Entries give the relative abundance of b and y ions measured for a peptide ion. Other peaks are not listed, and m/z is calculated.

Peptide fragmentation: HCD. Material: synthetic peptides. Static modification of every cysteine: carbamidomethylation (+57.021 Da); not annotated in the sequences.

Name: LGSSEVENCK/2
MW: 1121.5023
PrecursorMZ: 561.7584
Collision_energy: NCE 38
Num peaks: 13
147.113 19 y_1
171.113 96 b_2
258.145 23 b_3
307.143 85 y_2
345.177 2 b_4
421.186 100 y_3
474.219 3 b_5
550.229 98 y_4
649.297 97 y_5
778.340 38 y_6
865.372 40 y_7
952.404 36 y_8
1009.425 78 y_9

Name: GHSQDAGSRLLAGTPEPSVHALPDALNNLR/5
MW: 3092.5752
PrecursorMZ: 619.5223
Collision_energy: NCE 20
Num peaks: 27
195.088 4 b_2
288.203 5 y_2
315.190 9 y_5²⁺
402.246 11 y_3
451.229 7 b_14³⁺
456.749 16 y_8²⁺
506.279 10 y_14³⁺
516.289 78 y_4
561.786 14 b_11²⁺
581.644 42 y_16³⁺
597.305 15 b_12²⁺
615.327 23 y_17³⁺
625.815 36 b_13²⁺
629.373 10 y_5
676.339 100 b_14²⁺
690.344 15 b_21³⁺
700.410 6 y_6
724.866 4 b_15²⁺
728.038 22 b_22³⁺
733.402 9 y_21³⁺
758.915 77 y_14²⁺
789.387 19 b_16²⁺
798.731 25 b_24³⁺
815.437 5 y_7
822.410 75 b_25³⁺
871.963 32 y_16²⁺
912.490 11 y_8

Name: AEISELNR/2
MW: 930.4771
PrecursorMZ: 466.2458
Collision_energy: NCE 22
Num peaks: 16
175.119 3 y_1
201.087 82 b_2
289.162 6 y_2
309.664 2 y_5²⁺
314.171 17 b_3
366.206 36 y_6²⁺
401.203 5 b_4
402.246 15 y_3
430.727 4 y_7²⁺
530.246 2 b_5
531.289 19 y_4
618.321 100 y_5
643.330 1 b_6
731.405 87 y_6
757.373 1 b_7
860.447 2 y_7